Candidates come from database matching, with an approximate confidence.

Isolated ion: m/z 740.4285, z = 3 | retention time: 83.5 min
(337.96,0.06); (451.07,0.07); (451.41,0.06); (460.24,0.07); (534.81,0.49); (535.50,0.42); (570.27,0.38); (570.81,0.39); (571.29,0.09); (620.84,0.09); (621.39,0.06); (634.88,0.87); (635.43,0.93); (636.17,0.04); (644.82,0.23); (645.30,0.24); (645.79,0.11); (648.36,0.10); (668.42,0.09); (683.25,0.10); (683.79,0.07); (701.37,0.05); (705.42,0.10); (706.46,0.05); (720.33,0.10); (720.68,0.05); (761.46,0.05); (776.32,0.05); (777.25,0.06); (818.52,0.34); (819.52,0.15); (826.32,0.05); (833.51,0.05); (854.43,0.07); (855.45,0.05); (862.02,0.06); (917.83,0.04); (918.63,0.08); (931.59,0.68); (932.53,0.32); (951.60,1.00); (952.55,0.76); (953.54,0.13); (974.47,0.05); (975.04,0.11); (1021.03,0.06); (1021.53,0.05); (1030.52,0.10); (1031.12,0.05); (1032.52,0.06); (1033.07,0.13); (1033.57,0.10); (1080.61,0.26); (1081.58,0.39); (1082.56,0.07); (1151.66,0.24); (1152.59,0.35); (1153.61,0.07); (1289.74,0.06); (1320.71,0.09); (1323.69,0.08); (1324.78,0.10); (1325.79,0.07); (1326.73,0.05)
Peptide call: [TMTpro]-TELGLLHAEPGEVALIPR (prob. 99%)
PTMs: a TMTpro tag on the N-terminus | Chemical formula: C94[13C]7H168N24[15N]2O29 | Monoisotopic mass: 2218.2646 Da | Error: -0.4 ppm | Bonds covered: 10 of 17 | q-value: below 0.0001 | Protein: Homogentisate 1,2-dioxygenase (hmgA, A0A291Q4I3) | Neutral mass: 2218.264 Da | Residues the ladder does not order: T1-L3, G11-E12, V13-I16, P17-R18
Peak identities:
- 951.60: y9
- 634.88: b9^2
- 952.55: y9 isotope
- 931.59: b6
- 534.81: b7^2
- 570.81: b8^2
- 818.52: b5
- 932.53: b6 isotope
- 1080.61: y10
- 1151.66: y11
- 645.30: y12^2
- 819.52: b5 isotope
- 975.04: b16^2
- 705.42: b4
- 648.36: b3
- 683.25: b10^2
- 668.42: y6
- 854.43: y8
- 701.37: y13^2
- 706.46: b4 isotope
- 855.45: y8 isotope

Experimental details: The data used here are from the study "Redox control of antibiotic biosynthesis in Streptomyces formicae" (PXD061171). The sample originates from Streptomyces formicae. Sample details: material: whole-cell biomass; medium: SFM agar; time: 5 days growth. Enzyme used for proteolysis: trypsin. Acquired on Orbitrap Eclipse with CID. Fragment m/z values are accurate only to about 0.5.